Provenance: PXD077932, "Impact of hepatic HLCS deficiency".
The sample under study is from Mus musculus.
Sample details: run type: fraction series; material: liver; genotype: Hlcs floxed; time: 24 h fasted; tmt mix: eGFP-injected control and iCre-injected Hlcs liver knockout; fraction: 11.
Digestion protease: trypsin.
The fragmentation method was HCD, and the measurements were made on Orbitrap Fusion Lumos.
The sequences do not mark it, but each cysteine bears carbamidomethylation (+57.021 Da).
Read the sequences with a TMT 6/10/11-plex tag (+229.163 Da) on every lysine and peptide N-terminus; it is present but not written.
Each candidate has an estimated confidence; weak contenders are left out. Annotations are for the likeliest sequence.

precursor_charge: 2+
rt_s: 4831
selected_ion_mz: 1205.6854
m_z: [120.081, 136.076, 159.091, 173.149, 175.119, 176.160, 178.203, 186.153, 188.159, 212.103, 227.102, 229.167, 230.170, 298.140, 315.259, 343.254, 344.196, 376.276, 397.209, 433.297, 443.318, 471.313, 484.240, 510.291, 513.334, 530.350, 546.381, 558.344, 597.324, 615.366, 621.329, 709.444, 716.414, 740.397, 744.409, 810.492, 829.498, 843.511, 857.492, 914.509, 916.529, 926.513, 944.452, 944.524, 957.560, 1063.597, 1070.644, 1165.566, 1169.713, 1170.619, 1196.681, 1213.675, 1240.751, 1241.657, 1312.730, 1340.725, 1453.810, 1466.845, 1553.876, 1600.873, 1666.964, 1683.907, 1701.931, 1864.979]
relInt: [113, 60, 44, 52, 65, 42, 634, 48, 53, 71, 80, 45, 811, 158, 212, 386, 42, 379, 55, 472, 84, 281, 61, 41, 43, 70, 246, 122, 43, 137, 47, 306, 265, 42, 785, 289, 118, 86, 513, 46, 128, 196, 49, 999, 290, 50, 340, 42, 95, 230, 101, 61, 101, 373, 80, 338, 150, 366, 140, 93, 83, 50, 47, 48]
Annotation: y1 +K 376.276; y2 +G 433.297; y3 +L 546.381; y4 +Y 709.444; y5 +T 810.492; y6 +F 957.560; y7 +L 1070.644; y8 +V 1169.713; y9 +A 1240.751; y11 +PE 1466.845; y12 +S 1553.876; y13 +L 1666.964; b1 +L 343.254; b2 +Q 471.313; b3 +S 558.344; b4 +G 615.366; b5 +E 744.409; b6 +L 857.492; b7 +S 944.524; b9 +PE 1170.619; b10 +A 1241.657; b11 +V 1340.725; b12 +L 1453.810; b13 +F 1600.873; b14 +T 1701.931; b15 +Y 1864.979; b7-H2O 926.513; b14-H2O 1683.907; a1 315.259; a2 443.318; a3 530.350; a5 716.414; a6 829.498; a7 916.529; a11 1312.730; prec-H2O++ 1196.681; int PE 227.102; int PEA 298.140; int PEAV 397.209; int PEAVL 510.291; imm F 120.081; imm Y 136.076; cleaved tag 230.170
Candidate: LQSGELSPEAVLFTYLGK [near certain]
Modifications: only the fixed ones; Molecular formula: C106[13C]8H182N22[15N]2O32; Theoretical neutral mass: 2409.3561 Da; Explained intensity: 86%; Source protein: Fatty-acid amide hydrolase 1 (Faah, O08914); Position in protein: 86-103; Observed mass: 2409.356 Da